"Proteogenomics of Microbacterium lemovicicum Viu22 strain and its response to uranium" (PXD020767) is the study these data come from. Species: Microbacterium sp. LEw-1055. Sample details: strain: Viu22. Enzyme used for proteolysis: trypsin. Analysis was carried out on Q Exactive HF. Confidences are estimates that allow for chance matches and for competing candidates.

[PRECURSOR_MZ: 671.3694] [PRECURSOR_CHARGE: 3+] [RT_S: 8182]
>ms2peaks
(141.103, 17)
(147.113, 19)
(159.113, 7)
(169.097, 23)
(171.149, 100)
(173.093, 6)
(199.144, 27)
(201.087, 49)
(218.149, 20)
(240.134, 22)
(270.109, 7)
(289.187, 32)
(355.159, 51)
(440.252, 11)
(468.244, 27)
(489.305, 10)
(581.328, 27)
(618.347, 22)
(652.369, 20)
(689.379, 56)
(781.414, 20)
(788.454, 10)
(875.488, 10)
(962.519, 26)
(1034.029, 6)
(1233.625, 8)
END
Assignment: VVPAADLLAEASSVAESIAAK - almost certain, 99%
Explained peaks: 141.103 = internal PA-28, 147.113 = y1, 169.097 = internal PA, 171.149 = a2, 173.093 = internal AE-28, 199.144 = b2, 201.087 = internal AE, 218.149 = y2, 240.134 = internal PAA, 289.187 = y3, 355.159 = internal PAAD, 468.244 = internal PAADL, 489.305 = y5, 581.328 = internal PAADLL, 618.347 = y6, 689.379 = y7, 788.454 = y8, 875.488 = y9, 962.519 = y10, 1233.625 = y13